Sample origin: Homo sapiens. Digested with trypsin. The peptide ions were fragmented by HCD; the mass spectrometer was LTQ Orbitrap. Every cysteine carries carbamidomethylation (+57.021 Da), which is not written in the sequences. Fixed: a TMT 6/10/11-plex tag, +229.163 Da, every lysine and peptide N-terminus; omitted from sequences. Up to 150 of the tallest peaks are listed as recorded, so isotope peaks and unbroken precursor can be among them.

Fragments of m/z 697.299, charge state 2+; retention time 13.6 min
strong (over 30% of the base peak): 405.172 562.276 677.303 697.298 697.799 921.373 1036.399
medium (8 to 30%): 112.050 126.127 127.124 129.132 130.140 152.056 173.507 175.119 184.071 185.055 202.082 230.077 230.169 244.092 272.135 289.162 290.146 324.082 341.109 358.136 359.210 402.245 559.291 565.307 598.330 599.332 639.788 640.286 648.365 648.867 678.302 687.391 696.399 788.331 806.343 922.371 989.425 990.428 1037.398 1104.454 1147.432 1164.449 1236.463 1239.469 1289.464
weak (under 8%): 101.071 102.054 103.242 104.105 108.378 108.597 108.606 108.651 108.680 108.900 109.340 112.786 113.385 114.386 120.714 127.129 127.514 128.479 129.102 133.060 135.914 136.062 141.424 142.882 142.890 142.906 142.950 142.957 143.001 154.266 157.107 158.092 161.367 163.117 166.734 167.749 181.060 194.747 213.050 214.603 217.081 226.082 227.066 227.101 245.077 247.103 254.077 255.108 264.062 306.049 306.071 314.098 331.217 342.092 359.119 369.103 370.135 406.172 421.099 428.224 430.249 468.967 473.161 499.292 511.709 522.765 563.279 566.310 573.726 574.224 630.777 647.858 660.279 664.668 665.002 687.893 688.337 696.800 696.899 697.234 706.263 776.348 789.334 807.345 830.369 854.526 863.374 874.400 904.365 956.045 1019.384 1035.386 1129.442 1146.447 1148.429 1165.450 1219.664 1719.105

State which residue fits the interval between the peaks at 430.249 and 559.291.
The step is 129.042; glutamate (E) has residue mass 129.043 and matches it.

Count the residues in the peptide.
10 residues long.

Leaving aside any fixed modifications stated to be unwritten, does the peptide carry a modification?
The answer is no.

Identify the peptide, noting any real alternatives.
EAEEGEDDRD
Confidence in the match: confident

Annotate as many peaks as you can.
imm. E (102.054), reporter ion (126.127), reporter ion (127.124), reporter ion (127.129), reporter ion (129.132), reporter ion (130.140), tag ion (230.169), y2-H2O (272.135), y2 (290.146), a1 (331.217), b1 (359.210), y3 (405.172), y3 13C (406.172), b2 (430.249), b3 (559.291), b9++ (630.777), b4 (688.337), parent++ (697.298), parent++ 13C (697.799), y6 (706.263), b6 (874.400), b7 (989.425), b7 13C (990.428), y9 (1035.386), b8 (1104.454)

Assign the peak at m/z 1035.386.
Assignment for m/z 1035.386: y9, i.e. the last 9 residues (AEEGEDDRD), charge 1+.

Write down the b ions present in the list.
b1, b2, b3, b4, b6, b7, b8 and b9.

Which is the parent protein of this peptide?
Heterogeneous nuclear ribonucleoprotein C-like 1 (HNRNPCL1, O60812), residues 276 to 285 (not unique: other genes encoding it, 1).